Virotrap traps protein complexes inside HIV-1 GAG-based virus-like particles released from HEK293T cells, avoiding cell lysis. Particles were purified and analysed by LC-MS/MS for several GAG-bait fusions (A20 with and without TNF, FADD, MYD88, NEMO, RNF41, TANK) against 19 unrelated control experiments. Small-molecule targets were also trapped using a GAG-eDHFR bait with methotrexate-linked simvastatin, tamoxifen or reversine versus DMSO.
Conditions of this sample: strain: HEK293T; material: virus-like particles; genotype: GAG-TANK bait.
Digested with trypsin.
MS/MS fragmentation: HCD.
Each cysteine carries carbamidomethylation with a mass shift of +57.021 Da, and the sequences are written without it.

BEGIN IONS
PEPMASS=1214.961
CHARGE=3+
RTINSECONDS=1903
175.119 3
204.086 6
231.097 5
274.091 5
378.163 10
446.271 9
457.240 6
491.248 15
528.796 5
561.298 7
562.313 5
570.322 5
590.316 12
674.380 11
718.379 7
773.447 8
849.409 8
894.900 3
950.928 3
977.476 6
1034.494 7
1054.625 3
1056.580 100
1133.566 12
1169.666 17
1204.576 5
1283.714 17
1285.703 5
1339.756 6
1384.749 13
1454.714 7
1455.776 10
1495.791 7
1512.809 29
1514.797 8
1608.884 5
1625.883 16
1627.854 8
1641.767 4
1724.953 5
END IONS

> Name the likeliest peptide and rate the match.
TEFLVQMQGVGNNNDGTLVLGATNIPWVLDSAIR
Estimated confidence: 99%
Not ruled out: none

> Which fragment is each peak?
y1+ 175.12; y4+ 446.27; y5+ 561.30; y6+ 674.38; y7+ 773.45; y9+ 1056.58; y9++ 528.80; y10+ 1169.67; y11+ 1283.71; y12+ 1384.75; y13+ 1455.78; y14+ 1512.81; y15+ 1625.88; y16+ 1724.95; b2+ 231.10; b3+ 378.16; b4+ 491.25; b5+ 590.32; b6+ 718.38; b7+ 849.41; b8+ 977.48; b9+ 1034.49; b10+ 1133.57; y14-NH3+ 1495.79; y15-NH3+ 1608.88; y28-NH3++ 1454.71

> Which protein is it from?
Vacuolar protein sorting-associated protein 4A (VPS4A, Q9UN37), residues 249 to 282.

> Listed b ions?
b2, b3, b4, b5, b6, b7, b8, b9 and b10.

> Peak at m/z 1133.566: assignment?
That peak, m/z 1133.566, is b10+: the first 10 residues (TEFLVQMQGV), charge 1+.